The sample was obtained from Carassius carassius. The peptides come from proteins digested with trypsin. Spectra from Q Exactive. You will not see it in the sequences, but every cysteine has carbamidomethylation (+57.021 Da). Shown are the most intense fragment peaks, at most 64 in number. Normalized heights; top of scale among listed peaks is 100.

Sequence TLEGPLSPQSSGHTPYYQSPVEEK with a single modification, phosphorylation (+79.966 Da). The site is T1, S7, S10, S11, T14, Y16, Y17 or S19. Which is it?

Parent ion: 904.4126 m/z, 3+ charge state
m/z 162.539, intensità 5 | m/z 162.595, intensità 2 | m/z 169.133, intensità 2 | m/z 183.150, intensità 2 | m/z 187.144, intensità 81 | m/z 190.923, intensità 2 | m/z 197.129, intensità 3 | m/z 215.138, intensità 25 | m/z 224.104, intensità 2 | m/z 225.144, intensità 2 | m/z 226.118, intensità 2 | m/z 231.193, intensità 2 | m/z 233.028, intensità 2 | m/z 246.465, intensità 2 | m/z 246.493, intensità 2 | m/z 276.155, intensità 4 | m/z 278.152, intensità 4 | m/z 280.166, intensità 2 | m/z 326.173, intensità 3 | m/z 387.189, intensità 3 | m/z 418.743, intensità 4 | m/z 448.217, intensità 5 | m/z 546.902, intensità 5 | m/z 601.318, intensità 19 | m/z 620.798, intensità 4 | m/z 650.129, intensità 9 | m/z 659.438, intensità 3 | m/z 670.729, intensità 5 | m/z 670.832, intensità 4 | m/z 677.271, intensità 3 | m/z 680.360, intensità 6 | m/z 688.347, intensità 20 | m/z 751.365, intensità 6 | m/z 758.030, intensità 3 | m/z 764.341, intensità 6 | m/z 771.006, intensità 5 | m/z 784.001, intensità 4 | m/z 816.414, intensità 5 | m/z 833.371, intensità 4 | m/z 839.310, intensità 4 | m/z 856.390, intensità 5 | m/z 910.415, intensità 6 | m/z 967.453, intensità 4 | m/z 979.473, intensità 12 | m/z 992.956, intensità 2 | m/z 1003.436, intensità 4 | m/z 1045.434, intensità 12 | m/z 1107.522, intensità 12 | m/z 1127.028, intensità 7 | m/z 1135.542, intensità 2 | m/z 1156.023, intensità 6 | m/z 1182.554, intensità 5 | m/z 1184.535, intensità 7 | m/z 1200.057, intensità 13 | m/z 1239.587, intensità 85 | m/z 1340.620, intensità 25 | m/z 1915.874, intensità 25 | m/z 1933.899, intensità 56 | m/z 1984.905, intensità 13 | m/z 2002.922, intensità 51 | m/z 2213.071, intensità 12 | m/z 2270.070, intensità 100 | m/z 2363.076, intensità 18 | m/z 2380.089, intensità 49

The site is S7, and the peptide is written TLEGPLS[+79.9663]PQSSGHTPYYQSPVEEK. Modification at S7 explains y17++ at 967.453 and y17 at 1933.899; modification at S10 does not. Fits S7, not S11: y17++ at 967.453 and y17 at 1933.899. It is S7, and not T1, that fits b2 at 215.138, y20++ at 1156.023 and y21++ at 1184.535.

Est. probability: 95%
Ion assignments: 187.14 a2, 197.13 b2-H2O, 215.14 b2, 226.12 int. PQ, 276.16 y2, 326.17 b3-H2O, 387.19 y3-H2O, 601.32 y5, 670.83 y11++, 680.36 b7-H3PO4, 688.35 y6, 816.41 y7, 910.42 y16-NH3++, 967.45 y17++, 979.47 y8, 1003.44 b9, 1135.54 y21-H3PO4++, 1156.02 y20++, 1184.54 y21++, 1200.06 y22-H3PO4++, 1239.59 y10, 1340.62 y11, 1915.87 y17-H2O, 1933.90 y17, 2002.92 y18-H3PO4, 2213.07 y20-H3PO4, 2270.07 y21-H3PO4